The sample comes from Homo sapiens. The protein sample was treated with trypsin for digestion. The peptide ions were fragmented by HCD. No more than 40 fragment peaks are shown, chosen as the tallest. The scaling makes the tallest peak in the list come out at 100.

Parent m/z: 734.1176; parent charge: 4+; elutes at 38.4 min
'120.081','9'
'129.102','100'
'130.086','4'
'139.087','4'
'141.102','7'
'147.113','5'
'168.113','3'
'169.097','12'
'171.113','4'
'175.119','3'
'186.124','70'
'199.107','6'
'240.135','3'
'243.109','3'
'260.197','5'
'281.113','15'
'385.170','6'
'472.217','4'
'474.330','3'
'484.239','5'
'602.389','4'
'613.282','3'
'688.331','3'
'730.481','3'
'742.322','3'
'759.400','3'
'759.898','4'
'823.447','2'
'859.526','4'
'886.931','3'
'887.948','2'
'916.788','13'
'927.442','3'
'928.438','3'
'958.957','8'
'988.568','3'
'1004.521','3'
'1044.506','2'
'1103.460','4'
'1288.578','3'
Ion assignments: {"y1-H2O+": 129.102, "b2+": 186.124, "y24+++": 916.788, "b2-NH3+": 169.097, "internal PTGE": 385.170, "internal PT": 199.107, "internal EKPE": 484.239, "y1+": 147.113, "y2+": 260.197, "internal PT-CO": 171.113, "y13++ iso1": 759.898, "y7+": 859.526, "y5+": 602.389, "y1-NH3+": 130.086, "b9+ iso1": 928.438, "y8+": 988.568, "y13++": 759.400, "y4+": 474.330, "b9+": 927.442, "y6+": 730.481, "b2-H2O+": 168.113, "b12+": 1288.578, "internal PTGEVE": 613.282, "y14++": 823.447}
Peptide: GKPTGEVEEMTEKPEMTAEEKQTLLK
Assignment confidence: highly likely
Alternatives: none in contention
Mods: none; Formula: C124H209N31O46S2; Backbone bonds with an ion: 11 of 25; Precursor neutral mass: 2932.441 Da; Order not fixed by the main ion series: G1-K2, P3-E9, M10-E12, P14-A18, T23-L24